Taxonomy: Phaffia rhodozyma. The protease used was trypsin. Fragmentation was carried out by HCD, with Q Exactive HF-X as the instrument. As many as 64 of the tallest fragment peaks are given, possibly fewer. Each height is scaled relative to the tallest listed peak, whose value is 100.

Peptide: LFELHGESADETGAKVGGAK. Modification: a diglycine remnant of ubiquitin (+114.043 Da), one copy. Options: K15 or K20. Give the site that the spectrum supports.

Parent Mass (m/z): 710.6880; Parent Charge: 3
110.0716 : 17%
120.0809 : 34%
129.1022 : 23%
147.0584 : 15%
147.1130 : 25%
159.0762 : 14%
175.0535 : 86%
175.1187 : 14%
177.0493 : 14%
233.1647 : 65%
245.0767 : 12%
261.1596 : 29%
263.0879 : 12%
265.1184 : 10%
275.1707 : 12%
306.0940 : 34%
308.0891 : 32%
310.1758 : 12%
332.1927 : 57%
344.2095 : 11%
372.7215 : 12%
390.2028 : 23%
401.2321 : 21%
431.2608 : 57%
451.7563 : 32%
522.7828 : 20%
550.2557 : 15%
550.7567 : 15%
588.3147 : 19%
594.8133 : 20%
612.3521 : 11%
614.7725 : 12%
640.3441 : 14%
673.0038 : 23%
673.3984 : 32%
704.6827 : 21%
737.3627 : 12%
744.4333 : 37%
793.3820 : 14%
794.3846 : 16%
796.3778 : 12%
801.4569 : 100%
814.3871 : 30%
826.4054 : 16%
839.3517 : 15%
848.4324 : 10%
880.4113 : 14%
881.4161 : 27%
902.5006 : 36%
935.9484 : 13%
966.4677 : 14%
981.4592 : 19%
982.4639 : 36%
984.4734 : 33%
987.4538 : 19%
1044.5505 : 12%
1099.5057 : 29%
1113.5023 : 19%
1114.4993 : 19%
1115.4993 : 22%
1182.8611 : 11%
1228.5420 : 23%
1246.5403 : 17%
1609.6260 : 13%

The answer is K15, corresponding to LFELHGESADETGAK(+114.04)VGGAK. y1 at 147.1130, y3 at 275.1707 and y5 at 431.2608: consistent with K15, not with K20.

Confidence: 0.99
Fragment ions:
| m/z | ion |
|---|---|
| 147.1130 | y1 |
| 275.1707 | y3 |
| 332.1927 | y4 |
| 431.2608 | y5 |
| 673.3984 | y6 |
| 744.4333 | y7 |
| 372.7215 | y7²⁺ |
| 801.4569 | y8 |
| 401.2321 | y8²⁺ |
| 902.5006 | y9 |
| 451.7563 | y9²⁺ |
| 814.3871 | y16²⁺ |
| 261.1596 | b2 |
| 390.2028 | b3 |
| 640.3441 | b5 |
| 826.4054 | b7 |
| 984.4734 | b9 |
| 1099.5057 | b10 |
| 550.2557 | b10²⁺ |
| 1228.5420 | b11 |
| 614.7725 | b11²⁺ |
| 129.1022 | y1-H2O |
| 966.4677 | b9-H2O |
| 233.1647 | a2 |
| 612.3521 | a5 |
| 704.6827 | parent-H2O³⁺ |
| 159.0762 | int SA |
| 245.0767 | int DE |
| 110.0716 | Imm-H |
| 120.0809 | Imm-F |
| 550.7567 | b10²⁺ 13C |